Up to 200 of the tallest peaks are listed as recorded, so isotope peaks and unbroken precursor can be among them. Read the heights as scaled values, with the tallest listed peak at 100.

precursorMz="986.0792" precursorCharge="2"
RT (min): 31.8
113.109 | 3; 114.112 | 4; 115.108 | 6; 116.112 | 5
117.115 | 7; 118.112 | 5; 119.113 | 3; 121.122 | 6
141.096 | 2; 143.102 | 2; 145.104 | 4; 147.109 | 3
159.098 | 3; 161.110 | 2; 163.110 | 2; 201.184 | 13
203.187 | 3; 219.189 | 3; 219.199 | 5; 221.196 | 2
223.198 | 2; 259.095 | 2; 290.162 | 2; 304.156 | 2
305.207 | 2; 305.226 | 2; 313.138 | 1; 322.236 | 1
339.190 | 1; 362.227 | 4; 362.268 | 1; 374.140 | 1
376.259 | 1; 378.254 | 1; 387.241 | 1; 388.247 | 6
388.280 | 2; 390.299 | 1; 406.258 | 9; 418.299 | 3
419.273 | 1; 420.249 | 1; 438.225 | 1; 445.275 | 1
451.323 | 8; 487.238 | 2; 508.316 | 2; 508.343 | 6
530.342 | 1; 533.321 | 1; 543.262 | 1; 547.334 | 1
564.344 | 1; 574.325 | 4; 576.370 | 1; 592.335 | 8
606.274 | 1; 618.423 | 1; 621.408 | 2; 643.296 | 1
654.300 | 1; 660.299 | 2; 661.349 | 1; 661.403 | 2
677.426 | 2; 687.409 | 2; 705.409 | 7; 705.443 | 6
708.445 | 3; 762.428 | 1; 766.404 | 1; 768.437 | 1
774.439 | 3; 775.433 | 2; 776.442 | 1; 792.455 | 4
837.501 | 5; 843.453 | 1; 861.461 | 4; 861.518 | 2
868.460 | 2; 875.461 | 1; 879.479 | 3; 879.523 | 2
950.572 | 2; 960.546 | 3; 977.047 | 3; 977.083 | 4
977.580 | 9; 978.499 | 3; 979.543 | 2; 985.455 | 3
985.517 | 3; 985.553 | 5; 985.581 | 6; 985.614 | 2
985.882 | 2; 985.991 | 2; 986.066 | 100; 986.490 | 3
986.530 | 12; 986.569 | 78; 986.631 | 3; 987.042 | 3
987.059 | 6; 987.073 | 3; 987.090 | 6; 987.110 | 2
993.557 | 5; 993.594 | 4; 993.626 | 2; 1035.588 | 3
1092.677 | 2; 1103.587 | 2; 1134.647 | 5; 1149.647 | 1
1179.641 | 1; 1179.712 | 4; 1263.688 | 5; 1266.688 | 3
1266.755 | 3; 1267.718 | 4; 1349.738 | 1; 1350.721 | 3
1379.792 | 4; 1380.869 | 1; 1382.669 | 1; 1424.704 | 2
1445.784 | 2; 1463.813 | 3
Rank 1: [+304.2054]-TWISSVGVESIGK[+304.2054] (prob. 99%)
Mods: an iTRAQ 8-plex tag on the N-terminus and an iTRAQ 8-plex tag on K13
Chemical formula: C75[13C]14H147N21[15N]2O26
Theoretical neutral mass: 1970.1298 Da
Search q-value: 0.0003
Protein match: Ribulose bisphosphate carboxylase/oxygenase activase, chloroplastic (Ahy_A02g007075, A0A445EBQ2)
Location: 353-365
Organism: Arachis hypogaea
Order not shown by the fragments: I3-S4
Explained peaks: 986.066: prec²⁺ | 986.569: prec²⁺+i | 406.258: b1 | 592.335: b2 | 451.323: y1 | 117.115: reporter ion | 121.122: reporter ion | 115.108: reporter ion | 508.343: y2 | 118.112: reporter ion | 837.501: y5 | 116.112: reporter ion | 1263.688: b9 | 1134.647: b8 | 792.455: b4 | 574.325: b2-H2O | 993.594: y7 | 1179.712: y9 | 114.112: reporter ion | 1379.792: y11 | 977.083: prec-H2O²⁺ | 861.461: b5-H2O | 1350.721: b10 | 113.109: reporter ion | 708.445: y4 | 119.113: reporter ion | 879.479: b5 | 1463.813: b11 | 774.439: b4-H2O | 1035.588: b7 | 960.546: b6-H2O | 677.426: a3 | 1092.677: y8 | 687.409: b3-H2O | 1445.784: b11-H2O | 564.344: a2

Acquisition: The material is from Arachis hypogaea. Sample details: run type: fraction series; material: shell; extract: high-pH reversed-phase peptide fraction; itraq channels: mixed treatment conditions. Digestion of the proteins employed trypsin. Instrument | TripleTOF 5600.